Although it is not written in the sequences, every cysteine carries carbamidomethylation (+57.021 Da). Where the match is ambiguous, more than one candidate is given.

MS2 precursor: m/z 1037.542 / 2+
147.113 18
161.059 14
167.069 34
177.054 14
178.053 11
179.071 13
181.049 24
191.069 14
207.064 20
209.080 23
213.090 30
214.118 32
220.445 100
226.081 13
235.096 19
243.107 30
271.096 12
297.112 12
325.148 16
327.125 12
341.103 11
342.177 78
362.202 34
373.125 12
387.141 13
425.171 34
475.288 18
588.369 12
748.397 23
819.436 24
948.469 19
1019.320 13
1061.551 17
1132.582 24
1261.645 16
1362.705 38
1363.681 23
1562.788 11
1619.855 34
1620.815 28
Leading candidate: VNQIGSITEAIEACLLSQK
ID confidence: 99%
Modifications: only the fixed ones; Chemical formula: C88H152N24O31S; Intensity explained: 47%; Cleavages seen: 15 of 18; Source protein: Enolase (ENO, Q27727); Residues: 357-375; Species: Plasmodium falciparum; Residues whose order the peaks leave open: V1-N2, S6-I7, S17-Q18
What each peak is: 147.11 -> y1, 362.20 -> y3, 475.29 -> y4, 588.37 -> y5, 748.40 -> y6, 819.44 -> y7, 948.47 -> y8, 1061.55 -> y9, 1132.58 -> y10, 1261.65 -> y11, 1362.71 -> y12, 1562.79 -> y14, 1619.86 -> y15, 214.12 -> b2, 342.18 -> b3, 325.15 -> b3-17, 243.11 -> int. NQ

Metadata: The analysed material came from Plasmodium falciparum D10. The study characterises the NEDD8 homolog of the malaria parasite Plasmodium falciparum and asks which parasite proteins it is conjugated to. Parasites expressing HA-tagged PfNEDD8 and wild type parasites were lysed and immunoprecipitated with anti-HA antibodies, and the eluates were analysed by LC-MS/MS, with the wild type immunoprecipitate serving as the non-specific control. Sample conditions: strain: D10; material: asexual erythrocytic stage parasites (saponin-isolated); genotype: expressing HA-tagged PfNEDD8; treatment: anti-HA immunoprecipitation; medium: RPMI1640-albumax in human erythrocytes; time: asynchronous culture; extract: anti-HA immunoprecipitate, in-gel trypsin digest. For digestion, trypsin was used. Spectra from Q Exactive HF, fragmentation method HCD.